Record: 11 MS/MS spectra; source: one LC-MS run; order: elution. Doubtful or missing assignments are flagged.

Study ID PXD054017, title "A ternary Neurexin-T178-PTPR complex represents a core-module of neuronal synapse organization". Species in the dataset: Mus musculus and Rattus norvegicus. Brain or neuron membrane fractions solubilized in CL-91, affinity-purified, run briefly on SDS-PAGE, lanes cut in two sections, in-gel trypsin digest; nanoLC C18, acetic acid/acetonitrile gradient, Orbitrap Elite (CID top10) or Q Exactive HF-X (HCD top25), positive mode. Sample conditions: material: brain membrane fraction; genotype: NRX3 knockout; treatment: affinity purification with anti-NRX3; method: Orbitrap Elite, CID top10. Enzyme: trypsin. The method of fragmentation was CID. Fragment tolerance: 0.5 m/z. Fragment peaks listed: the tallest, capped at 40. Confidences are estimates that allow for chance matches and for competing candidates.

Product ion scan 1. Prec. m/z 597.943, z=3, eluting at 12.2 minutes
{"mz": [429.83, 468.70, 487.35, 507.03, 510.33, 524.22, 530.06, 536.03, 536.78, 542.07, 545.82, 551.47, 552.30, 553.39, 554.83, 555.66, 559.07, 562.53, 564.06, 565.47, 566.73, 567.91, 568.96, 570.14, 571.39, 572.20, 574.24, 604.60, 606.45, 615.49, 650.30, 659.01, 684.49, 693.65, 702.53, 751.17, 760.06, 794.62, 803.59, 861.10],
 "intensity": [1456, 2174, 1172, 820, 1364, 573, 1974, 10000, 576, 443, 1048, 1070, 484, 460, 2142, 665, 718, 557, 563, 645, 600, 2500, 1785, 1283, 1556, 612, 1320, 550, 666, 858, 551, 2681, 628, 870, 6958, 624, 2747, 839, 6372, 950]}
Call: ADSDSSQKDRN[Deamidated]GNQLR
Match confidence: 70%
Alternative assignments: ADSDSSQKDRNGN[Deamidated]QLR, probability 5%; ADSDSSQKDRNGNQ[Deamidated]LR, probability 5%; another sequence or form, probability 20%
The doubt is over which residue is modified.
Fragment matches (first sequence): {"y7^2+": 429.83, "y12^3+": 468.70, "y8^2+": 487.35, "y13^3+": 507.03, "y14^3+": 536.03, "b10^2+": 545.82, "y9^2+": 551.47, "y10^2+": 615.49, "y11^2+": 659.01, "y12^2+ or y6": 702.53, "y13^2+": 760.06, "y14^2+": 803.59, "y15^2+": 861.10}

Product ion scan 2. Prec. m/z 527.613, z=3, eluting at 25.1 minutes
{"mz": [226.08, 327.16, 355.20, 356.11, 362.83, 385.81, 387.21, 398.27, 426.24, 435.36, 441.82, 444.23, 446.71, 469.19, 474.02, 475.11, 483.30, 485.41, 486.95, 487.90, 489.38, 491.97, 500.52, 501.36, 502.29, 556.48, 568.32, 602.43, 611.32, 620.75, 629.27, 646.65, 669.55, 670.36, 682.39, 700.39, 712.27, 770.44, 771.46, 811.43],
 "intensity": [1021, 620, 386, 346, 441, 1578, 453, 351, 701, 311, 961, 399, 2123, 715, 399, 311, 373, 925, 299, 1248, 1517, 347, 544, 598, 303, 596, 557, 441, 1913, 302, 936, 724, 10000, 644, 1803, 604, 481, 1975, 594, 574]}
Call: DKPEEIVPASKPS[Formyl]R
Match confidence: 70%
Alternative assignments: DKPEEIVPAS[Formyl]KPSR, probability 20%; another sequence or form, probability 10%
The doubt is over which residue is modified.
Fragment matches (first sequence): {"b2-H2O": 226.08, "y7^2+": 385.81, "y3": 387.21, "y8^2+": 435.36, "y13^3+": 489.38, "y9^2+": 491.97, "y10^2+": 556.48, "y5": 602.43, "y11^2+": 620.75, "y12^2+": 669.55, "b6": 712.27, "y7": 770.44, "y7 M+1": 771.46, "b7": 811.43}

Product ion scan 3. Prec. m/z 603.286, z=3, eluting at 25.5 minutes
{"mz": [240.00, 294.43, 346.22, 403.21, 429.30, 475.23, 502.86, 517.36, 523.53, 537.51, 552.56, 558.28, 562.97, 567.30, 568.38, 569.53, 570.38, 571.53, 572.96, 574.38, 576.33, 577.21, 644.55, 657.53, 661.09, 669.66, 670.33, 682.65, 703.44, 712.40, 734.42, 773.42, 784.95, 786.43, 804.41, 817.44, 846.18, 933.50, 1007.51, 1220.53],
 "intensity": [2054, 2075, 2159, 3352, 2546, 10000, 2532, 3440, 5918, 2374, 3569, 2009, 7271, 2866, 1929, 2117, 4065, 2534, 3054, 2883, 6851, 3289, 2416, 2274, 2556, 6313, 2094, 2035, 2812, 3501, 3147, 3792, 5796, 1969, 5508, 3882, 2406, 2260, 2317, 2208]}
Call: QE[Dehydrated]TENKYETDLGKDR
Match confidence: 80%
Alternative assignments: QET[Dehydrated]ENKYETDLGKDR, probability 5%; another sequence or form, probability 15%
The doubt is over which residue is modified.
Fragment matches (first sequence): {"b2": 240.00, "y7^2+": 403.21, "b7-H2O^2+": 429.30, "y4": 475.23, "b8^2+": 502.86, "b5-NH3": 567.30, "y11-H2O^2+": 661.09, "y11^2+": 669.66, "y6": 703.44, "b6": 712.40, "y12^2+": 734.42, "y13^2+": 784.95, "y7-H2O": 786.43, "y7": 804.41, "b14^2+": 817.44, "y8": 933.50, "b10": 1220.53}

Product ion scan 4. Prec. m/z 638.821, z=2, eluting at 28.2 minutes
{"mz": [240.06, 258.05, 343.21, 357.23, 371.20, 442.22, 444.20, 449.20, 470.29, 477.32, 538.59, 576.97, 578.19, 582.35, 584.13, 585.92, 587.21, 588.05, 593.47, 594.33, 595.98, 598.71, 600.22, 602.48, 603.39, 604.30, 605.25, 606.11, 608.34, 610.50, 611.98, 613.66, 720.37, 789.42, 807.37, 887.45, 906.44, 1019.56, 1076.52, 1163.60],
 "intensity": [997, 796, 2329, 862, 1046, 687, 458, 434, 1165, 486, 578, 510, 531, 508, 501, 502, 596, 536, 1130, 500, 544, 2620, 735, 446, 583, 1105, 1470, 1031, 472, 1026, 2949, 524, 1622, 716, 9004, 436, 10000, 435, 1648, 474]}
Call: LSGIVSDQTNS[Formyl]K
Match confidence: 55%
Alternative assignments: LSGIVSDQT[Formyl]NSK, probability 30%; another sequence or form, probability 15%
The doubt is over which residue is modified.
Fragment matches (first sequence): {"b3-H2O": 240.06, "b3": 258.05, "a4": 343.21, "b4": 371.20, "a5": 442.22, "b5": 470.29, "y4": 477.32, "y11^2+": 582.35, "y5-H2O": 587.21, "y5": 605.25, "y6": 720.37, "y7-H2O": 789.42, "y7": 807.37, "y8": 906.44, "y9": 1019.56, "y10": 1076.52, "y11": 1163.60}

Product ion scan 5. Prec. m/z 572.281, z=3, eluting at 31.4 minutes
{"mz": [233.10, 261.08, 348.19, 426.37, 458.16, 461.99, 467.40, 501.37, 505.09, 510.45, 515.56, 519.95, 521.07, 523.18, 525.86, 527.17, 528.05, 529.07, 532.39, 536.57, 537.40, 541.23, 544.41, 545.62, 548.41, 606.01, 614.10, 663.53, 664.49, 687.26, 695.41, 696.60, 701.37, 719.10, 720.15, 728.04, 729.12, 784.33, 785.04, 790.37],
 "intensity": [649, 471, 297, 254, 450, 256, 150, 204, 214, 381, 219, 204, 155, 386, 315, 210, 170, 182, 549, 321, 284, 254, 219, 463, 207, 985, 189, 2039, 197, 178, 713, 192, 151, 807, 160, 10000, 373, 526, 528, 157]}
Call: FLEN[Deamidated]C[Carbamidomethyl]QARPPPAGTR
Match confidence: 95%
Alternative assignments: FLENC[Carbamidomethyl]Q[Deamidated]ARPPPAGTR, probability 5%
The doubt is over which residue is modified.
Fragment matches (first sequence): {"a2": 233.10, "b2": 261.08, "y7^2+": 348.19, "y8^2+": 426.37, "y9^2+": 461.99, "b4": 505.09, "y10^2+": 525.86, "y11^2+": 606.01, "y12^2+": 663.53, "y7": 695.41, "y7 M+1": 696.60, "y13-H2O^2+ or y13-NH3^2+": 719.10, "y13^2+": 728.04, "y14^2+": 784.33}

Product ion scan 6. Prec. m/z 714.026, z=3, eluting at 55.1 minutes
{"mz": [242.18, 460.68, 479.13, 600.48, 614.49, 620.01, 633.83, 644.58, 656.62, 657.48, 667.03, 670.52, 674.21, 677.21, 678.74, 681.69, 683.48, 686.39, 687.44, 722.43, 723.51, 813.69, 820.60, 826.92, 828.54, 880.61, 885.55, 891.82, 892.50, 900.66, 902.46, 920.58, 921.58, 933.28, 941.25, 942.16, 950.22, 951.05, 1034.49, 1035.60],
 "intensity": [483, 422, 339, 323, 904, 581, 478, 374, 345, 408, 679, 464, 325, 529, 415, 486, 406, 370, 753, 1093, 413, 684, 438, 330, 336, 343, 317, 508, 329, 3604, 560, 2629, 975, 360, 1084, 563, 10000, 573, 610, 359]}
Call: LQVC[Carbamidomethyl]NLC[Propionamide]GFNPTPHLVEK
Match confidence: 65%
Alternative assignments: another sequence or form, probability 35%
Fragment matches: {"b2": 242.18, "y11^2+": 620.01, "y6": 722.43, "y6 M+1": 723.51, "y14^2+": 820.60, "b14^2+": 826.92, "y15^2+": 900.66, "b7": 902.46, "y8": 920.58, "y8 M+1": 921.58, "y16-H2O^2+": 941.25, "y16^2+": 950.22}

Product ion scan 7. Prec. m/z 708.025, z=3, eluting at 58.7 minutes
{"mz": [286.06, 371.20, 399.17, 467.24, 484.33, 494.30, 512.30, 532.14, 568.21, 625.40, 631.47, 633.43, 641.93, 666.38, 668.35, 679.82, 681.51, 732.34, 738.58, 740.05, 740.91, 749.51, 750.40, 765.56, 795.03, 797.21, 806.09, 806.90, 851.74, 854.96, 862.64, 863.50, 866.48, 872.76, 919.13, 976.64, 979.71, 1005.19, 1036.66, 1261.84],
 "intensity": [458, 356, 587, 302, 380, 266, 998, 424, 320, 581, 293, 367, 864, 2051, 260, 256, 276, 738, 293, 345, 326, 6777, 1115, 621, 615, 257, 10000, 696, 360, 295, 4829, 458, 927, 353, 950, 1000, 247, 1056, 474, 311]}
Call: LGDLLISQFS[Formyl]GSNAEQMRK
Match confidence: 15%
Alternative assignments: LGDLLISQFSGS[Formyl]NAEQMRK, probability 15%; another sequence or form, probability 70%
The doubt is over which residue is modified.
Fragment matches (first sequence): {"b3": 286.06, "a4": 371.20, "b4": 399.17, "a5": 484.33, "b5": 512.30, "y10^2+": 568.21, "b6": 625.40, "y11^2+": 641.93, "y13^2+": 749.51, "y14^2+": 806.09, "y15^2+": 862.64, "y16^2+": 919.13, "y17^2+": 976.64, "y18^2+": 1005.19}

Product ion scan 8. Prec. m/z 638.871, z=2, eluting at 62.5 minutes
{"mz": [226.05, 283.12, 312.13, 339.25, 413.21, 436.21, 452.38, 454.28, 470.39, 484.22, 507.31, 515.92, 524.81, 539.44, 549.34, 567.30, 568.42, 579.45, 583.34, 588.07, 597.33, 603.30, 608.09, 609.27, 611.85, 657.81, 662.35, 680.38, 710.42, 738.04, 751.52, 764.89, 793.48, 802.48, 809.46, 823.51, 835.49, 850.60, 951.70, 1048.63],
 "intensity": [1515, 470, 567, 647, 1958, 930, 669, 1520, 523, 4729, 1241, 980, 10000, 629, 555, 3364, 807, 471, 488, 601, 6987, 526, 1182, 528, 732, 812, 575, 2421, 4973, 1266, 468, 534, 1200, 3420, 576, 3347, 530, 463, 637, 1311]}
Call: [Formyl]-ISPQLLLATHR
Match confidence: 85%
Alternative assignments: another sequence or form, probability 15%
Fragment matches: {"y2": 312.13, "y3": 413.21, "b4-H2O": 436.21, "b4": 454.28, "y4": 484.22, "y9-H2O^2+": 515.92, "y9^2+": 524.81, "b5-H2O": 549.34, "b5": 567.30, "b5 M+1": 568.42, "y5-H2O": 579.45, "y5": 597.33, "b6-H2O": 662.35, "b6": 680.38, "y6": 710.42, "b7": 793.48, "y7": 823.51, "y8": 951.70, "y9": 1048.63}

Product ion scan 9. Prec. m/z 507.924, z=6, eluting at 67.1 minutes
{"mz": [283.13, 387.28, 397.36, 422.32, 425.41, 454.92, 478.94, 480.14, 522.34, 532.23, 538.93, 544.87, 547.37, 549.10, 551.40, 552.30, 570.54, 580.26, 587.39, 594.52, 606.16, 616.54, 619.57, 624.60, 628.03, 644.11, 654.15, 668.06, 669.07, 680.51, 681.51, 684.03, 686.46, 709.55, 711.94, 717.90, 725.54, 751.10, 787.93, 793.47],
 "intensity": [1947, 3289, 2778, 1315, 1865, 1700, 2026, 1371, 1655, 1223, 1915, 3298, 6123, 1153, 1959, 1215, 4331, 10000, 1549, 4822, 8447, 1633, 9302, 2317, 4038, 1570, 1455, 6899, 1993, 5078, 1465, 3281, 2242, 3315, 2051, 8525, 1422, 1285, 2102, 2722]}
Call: FYNRPLHC[Carbamidomethyl]VFN[Deamidated]DTRLDTVLEEFKK
Match confidence: 55%
Alternative assignments: FYN[Deamidated]RPLHC[Carbamidomethyl]VFNDTRLDTVLEEFKK, probability 30%; another sequence or form, probability 15%
The doubt is over which residue is modified.
Fragment matches (first sequence): {"a2": 283.13, "y6^2+ or a3": 397.36, "y3": 422.32, "b3": 425.41, "y13^3+": 532.23, "b8^2+": 544.87, "y4": 551.40, "y14^3+": 570.54, "b9^2+": 594.52, "y15^3+": 619.57, "b10^2+": 668.06, "y5": 680.51, "y5 M+1": 681.51, "b17^3+": 717.90, "b11^2+": 725.54, "y6": 793.47}

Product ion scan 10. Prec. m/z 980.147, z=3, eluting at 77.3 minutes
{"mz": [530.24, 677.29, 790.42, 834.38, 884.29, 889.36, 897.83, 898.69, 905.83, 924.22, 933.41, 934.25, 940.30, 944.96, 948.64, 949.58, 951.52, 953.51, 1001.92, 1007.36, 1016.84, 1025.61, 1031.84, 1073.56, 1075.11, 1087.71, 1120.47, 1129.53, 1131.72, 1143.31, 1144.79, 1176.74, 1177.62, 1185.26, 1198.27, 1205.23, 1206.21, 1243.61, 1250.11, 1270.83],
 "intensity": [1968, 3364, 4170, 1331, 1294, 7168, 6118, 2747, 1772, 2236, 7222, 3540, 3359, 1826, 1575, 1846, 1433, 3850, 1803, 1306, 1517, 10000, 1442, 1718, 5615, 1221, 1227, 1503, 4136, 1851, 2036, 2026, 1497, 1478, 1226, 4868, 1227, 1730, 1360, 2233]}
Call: [Formyl]-LEQMFLVALADTVATTSTELDENRDK
Match confidence: 35%
Alternative assignments: another sequence or form, probability 65%
Fragment matches: {"b4": 530.24, "b5": 677.29, "b6": 790.42, "y7 or b7": 889.36, "y16^2+": 897.83, "y17^2+": 933.41, "y19^2+ or b19^2+": 1025.61, "b9": 1073.56, "y20^2+": 1075.11, "y21^2+": 1131.72, "y22^2+": 1205.23, "y23^2+": 1270.83}

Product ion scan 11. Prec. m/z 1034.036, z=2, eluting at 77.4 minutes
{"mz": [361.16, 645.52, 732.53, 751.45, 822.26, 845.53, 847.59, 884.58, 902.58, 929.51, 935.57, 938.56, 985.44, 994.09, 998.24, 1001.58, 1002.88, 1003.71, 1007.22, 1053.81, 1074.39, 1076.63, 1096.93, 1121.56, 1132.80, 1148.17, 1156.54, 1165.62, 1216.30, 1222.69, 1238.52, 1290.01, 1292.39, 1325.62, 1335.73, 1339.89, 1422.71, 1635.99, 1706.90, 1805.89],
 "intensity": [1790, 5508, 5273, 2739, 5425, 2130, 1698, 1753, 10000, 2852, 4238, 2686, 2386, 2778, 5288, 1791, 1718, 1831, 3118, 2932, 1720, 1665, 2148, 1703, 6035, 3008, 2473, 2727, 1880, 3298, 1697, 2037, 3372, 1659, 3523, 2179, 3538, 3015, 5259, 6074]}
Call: [Formyl]-NLNSFFAIVMGLSNVAVSR
Match confidence: 90%
Alternative assignments: n/a
Fragment matches: {"y3": 361.16, "y6": 645.52, "y7": 732.53, "b6": 751.45, "y8": 845.53, "y9-H2O": 884.58, "y9": 902.58, "b8": 935.57, "y11": 1132.80, "b10": 1165.62, "b11": 1222.69, "b12": 1335.73, "b13": 1422.71, "b15": 1635.99, "b16": 1706.90, "b17": 1805.89}